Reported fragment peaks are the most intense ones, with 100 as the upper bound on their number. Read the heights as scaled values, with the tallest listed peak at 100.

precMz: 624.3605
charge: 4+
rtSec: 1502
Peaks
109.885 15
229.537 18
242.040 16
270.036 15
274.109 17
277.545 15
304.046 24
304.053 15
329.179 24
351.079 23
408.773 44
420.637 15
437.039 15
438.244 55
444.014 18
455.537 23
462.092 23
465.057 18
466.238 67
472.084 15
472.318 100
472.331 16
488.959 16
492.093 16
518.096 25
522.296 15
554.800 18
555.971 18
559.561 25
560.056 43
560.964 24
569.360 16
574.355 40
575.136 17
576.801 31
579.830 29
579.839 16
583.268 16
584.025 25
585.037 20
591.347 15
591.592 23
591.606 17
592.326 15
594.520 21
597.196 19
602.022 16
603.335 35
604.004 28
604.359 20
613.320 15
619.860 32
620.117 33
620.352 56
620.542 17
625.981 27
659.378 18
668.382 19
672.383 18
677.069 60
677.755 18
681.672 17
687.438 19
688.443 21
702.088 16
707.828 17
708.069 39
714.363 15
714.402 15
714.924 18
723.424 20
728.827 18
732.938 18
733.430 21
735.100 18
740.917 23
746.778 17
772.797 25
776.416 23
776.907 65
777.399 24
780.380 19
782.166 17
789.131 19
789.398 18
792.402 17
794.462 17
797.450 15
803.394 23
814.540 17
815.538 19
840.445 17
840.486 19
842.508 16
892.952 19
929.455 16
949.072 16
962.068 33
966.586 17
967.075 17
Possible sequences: {"[Acetyl]-SKAHPPELKKFMDKKLSLKLN": "99%"}
PTMs: acetylation on the N-terminus
Elemental formula: C114H192N30O30S
Calculated monoisotopic mass: 2493.4141 Da
Mass error: -0.5 ppm
Explained intensity: 26%
Backbone bonds with an ion: 11 of 20
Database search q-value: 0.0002
Protein: Small nuclear ribonucleoprotein G (Snrpg, P62309)
Residues: 2-22
Species: Mus musculus
Order taken from the database: K2-A3, P6-E7, L8-K9, F11-D13, S17-N21
Fragment annotation:
- 574.36: y5+
- 687.44: y6+
- 815.54: y7+
- 472.32: y8++
- 732.94: y12++
- 488.96: y12+++
- 569.36: y14+++
- 966.59: y16++
- 677.07: y17+++
- 789.13: y20+++
- 329.18: b3+
- 466.24: b4+
- 789.40: b7+
- 579.84: b10++
- 776.42: b13++
- 840.45: b14++
- 603.34: b15+++
- 438.24: a4+
- 619.86: precursor-H2O++++

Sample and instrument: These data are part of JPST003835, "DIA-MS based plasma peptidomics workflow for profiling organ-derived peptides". The sample was prepared from Mus musculus. Sample details: material: kidney; extract: endogenous peptide extract. Keep in mind that nobody digested this sample with a protease before measuring it. MS instrument: timsTOF HT.